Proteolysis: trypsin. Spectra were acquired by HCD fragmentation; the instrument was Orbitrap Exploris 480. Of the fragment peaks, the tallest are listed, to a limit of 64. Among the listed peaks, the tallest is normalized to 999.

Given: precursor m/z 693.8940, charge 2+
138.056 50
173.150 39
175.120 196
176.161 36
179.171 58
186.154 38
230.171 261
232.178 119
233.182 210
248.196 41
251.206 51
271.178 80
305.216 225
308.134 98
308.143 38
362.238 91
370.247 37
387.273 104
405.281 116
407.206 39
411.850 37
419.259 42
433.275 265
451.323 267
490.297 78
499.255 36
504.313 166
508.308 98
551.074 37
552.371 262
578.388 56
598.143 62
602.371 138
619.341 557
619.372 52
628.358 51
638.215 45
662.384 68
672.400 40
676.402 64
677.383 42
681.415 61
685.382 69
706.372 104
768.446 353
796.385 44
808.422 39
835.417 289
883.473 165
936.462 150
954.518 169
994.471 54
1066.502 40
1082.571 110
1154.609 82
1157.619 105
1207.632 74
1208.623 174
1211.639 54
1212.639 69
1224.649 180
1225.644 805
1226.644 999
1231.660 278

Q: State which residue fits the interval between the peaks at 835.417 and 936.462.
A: A gap of 101.045 fits threonine (T), residue mass 101.048.

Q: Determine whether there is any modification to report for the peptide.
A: Yes. Present: a TMTpro tag on the N-terminus and a TMTpro tag on K7.

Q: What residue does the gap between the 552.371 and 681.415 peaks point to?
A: Gap of 129.044 observed, consistent with residue mass 129.043 for glutamate (E).

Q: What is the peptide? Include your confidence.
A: (tmtpro)-QADSETK(tmtpro) (confident)

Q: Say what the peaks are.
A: {"cleaved tag": 305.216, "a1": 405.281, "b1": 433.275, "y1": 451.323, "b2": 504.313, "y2": 552.371, "b3": 619.341, "y3": 681.415, "p-NH3²⁺": 685.382, "b4": 706.372, "y4": 768.446, "b5": 835.417, "y5": 883.473, "b6": 936.462, "y6": 954.518}

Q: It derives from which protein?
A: Nucleolar RNA helicase 2 (Ddx21, Q9JIK5), residues 104 to 110.

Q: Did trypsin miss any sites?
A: Zero.

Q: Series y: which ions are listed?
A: y1, y2, y3, y4, y5 and y6.